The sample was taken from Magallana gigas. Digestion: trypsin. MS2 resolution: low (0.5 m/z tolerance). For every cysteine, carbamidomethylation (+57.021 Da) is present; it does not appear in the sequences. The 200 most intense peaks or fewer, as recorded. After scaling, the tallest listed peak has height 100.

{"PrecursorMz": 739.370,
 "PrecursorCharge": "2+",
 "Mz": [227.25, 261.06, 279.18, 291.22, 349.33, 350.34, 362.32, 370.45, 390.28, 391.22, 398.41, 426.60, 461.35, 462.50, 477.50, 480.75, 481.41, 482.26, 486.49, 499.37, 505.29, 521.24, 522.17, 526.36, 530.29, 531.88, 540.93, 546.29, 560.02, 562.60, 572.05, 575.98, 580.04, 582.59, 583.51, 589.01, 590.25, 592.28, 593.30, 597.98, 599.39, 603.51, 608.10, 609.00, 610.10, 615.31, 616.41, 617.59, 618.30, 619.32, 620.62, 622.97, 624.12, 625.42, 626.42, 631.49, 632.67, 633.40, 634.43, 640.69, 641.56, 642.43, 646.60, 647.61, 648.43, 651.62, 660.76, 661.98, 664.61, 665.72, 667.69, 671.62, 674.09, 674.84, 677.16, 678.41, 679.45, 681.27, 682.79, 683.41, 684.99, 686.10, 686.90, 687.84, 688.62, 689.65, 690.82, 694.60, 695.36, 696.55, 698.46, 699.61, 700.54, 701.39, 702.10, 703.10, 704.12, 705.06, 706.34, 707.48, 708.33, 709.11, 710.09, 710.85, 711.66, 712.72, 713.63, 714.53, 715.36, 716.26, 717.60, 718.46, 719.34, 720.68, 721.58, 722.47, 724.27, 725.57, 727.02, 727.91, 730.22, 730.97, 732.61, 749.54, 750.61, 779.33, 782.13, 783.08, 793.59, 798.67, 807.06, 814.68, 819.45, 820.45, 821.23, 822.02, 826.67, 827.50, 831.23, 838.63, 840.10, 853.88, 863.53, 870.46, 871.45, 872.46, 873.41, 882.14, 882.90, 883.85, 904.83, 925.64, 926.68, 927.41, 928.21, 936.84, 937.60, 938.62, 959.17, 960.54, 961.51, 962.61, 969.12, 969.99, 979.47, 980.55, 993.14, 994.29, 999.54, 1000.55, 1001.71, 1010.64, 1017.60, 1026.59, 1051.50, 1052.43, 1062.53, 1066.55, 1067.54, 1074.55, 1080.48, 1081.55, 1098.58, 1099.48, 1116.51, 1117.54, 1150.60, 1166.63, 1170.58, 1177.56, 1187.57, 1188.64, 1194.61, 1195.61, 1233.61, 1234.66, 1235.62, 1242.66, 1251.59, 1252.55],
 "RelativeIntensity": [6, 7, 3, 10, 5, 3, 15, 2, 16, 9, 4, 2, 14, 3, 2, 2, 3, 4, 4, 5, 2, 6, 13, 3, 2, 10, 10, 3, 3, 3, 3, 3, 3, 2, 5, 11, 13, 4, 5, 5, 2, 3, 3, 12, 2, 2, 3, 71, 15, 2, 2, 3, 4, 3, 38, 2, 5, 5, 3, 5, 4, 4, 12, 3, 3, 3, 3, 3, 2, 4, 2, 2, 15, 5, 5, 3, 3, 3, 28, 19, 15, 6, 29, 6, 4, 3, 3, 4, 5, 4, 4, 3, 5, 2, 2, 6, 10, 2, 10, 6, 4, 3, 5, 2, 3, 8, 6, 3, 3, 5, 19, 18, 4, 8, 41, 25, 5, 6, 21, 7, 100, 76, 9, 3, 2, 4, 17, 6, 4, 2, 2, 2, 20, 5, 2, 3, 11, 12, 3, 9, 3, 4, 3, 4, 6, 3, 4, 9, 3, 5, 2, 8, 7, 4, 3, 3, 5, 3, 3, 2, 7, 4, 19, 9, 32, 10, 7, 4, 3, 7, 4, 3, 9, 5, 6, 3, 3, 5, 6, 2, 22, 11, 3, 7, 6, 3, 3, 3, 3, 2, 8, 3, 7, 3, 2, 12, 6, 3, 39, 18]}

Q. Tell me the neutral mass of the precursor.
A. From (m/z − 1.00728) × 2 we get 1476.725 Da.

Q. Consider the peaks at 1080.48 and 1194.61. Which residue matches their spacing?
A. For a gap of 114.13, the match is asparagine (N), with residue mass 114.04.

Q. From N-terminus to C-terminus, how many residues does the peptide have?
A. 14 residues long.

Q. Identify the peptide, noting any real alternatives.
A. ILGNTCTQEVAGSK [99%]

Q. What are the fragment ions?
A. 730.22 is parent-H2O++, 1251.59 is y12+, 626.42 is y12++, 979.47 is y9+, 682.79 is y13++, 1080.48 is y10+, 819.45 is y8+, 1252.55 is y12+ isotope, 362.32 is y4+, 461.35 is y5+, 590.25 is y6+, 1081.55 is y10+ isotope, 540.93 is y10++, 291.22 is y3+, 980.55 is y9+ isotope, 1017.60 is b9+, 1187.57 is b11+, 961.51 is y9-H2O+, 1194.61 is y11+, 871.45 is b8-NH3+, 227.25 is b2+, 1116.51 is b10+, 820.45 is y8+ isotope, 499.37 is b5+, 482.26 is b5-NH3+, 870.46 is b8-H2O+, 962.61 is y9-H2O+ isotope, 1170.58 is b11-NH3+, 1117.54 is b10+ isotope, 462.50 is y5+ isotope, 872.46 is b8-NH3+ isotope, 1195.61 is y11+ isotope, 1188.64 is b11+ isotope, 1098.58 is b10-H2O+, 1062.53 is y10-H2O+, 1233.61 is y12-H2O+

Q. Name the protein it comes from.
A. Heat shock 70 kDa protein 14 (A0A8W8LSA9), residues 217 to 230; number of other genes with the same peptide: 2.

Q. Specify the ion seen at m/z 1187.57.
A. What appears at m/z 1187.57 is b11+, namely the first 11 residues (ILGNTCTQEVA), charge 1+.

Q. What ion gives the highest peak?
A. m/z 730.22 is due to parent-H2O++, that is, the whole peptide after loss of water.